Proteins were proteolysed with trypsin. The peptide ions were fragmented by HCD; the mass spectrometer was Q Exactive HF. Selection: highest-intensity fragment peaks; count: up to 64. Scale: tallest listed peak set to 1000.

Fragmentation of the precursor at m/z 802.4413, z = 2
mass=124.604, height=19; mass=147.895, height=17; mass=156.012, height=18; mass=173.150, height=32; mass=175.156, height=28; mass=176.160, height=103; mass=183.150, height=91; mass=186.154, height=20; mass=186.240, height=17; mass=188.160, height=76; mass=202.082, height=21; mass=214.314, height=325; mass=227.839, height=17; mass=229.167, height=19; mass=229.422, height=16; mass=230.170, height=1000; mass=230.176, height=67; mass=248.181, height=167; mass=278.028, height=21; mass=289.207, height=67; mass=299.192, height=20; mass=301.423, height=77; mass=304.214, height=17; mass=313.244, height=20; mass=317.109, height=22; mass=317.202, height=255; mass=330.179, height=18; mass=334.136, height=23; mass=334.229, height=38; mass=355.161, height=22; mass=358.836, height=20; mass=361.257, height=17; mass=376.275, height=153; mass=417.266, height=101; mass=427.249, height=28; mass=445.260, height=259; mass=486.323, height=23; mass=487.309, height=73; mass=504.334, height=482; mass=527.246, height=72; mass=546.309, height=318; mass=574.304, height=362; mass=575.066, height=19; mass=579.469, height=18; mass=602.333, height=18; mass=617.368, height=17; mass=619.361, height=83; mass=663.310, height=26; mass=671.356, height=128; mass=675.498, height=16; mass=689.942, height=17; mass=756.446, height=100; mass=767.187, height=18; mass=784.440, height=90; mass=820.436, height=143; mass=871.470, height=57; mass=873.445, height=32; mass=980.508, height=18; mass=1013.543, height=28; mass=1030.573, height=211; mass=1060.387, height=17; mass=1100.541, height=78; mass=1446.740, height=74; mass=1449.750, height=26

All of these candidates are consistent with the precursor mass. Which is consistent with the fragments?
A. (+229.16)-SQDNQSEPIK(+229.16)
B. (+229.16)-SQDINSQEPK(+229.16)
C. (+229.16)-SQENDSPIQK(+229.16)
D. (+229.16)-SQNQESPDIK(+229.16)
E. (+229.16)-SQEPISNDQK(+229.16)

Which one? E, (+229.16)-SQEPISNDQK(+229.16).

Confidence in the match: 0.99
Labelled peaks: 202.082 is int SN; 230.170 is intact tag; 289.207 is a1; 317.109 is int SND; 317.202 is b1; 355.161 is int QEP; 376.275 is y1; 417.266 is a2; 427.249 is b2-H2O; 445.260 is b2; 486.323 is y2-H2O; 487.309 is y2-NH3; 504.334 is y2; 527.246 is int PISND; 546.309 is a3; 574.304 is b3; 602.333 is y3-NH3; 619.361 is y3; 671.356 is b4; 756.446 is a5; 784.440 is b5; 820.436 is y5; 871.470 is b6; 1013.543 is y7-NH3; 1030.573 is y7; 1100.541 is b8